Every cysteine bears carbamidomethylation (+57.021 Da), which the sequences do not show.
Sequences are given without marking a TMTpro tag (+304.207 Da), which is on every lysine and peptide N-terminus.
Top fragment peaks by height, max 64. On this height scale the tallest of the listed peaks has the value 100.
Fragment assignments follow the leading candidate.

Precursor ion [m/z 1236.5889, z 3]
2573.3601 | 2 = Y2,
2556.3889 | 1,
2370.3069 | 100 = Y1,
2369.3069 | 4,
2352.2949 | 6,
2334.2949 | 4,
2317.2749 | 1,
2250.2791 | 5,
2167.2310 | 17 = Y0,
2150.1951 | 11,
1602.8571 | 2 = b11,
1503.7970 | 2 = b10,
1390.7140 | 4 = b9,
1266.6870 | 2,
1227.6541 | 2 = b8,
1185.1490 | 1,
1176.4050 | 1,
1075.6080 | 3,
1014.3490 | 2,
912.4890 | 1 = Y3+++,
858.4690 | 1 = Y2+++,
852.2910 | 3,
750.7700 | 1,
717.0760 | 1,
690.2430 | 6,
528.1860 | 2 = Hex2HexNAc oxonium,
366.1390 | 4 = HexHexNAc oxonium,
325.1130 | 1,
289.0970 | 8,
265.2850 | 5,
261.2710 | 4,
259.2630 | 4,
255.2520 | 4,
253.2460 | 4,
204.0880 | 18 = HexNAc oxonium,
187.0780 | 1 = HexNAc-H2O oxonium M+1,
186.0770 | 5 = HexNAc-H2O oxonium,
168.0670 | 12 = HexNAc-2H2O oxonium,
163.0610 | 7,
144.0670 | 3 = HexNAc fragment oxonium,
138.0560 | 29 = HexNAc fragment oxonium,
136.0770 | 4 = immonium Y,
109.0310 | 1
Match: YDLPASIYYIVN[Glycan:HexNAc2Hex7]K, probability 0.90
Modified residues: an N-glycan of composition HexNAc2Hex7 on N12
Precursor mass error: -1.6 ppm
Bonds covered: 4 of 12
Measured neutral mass: 3706.745 Da

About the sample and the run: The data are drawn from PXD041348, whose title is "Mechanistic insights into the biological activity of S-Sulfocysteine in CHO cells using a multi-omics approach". The sample was obtained from Cricetulus griseus. Experimental condition: run type: fraction series; strain: CHO-K1 GS; material: cells; extract: tryptic peptides, high pH reversed-phase fraction; fraction: fraction 3. Proteins were cut into peptides with trypsin. Spectra were acquired on timsTOF Pro.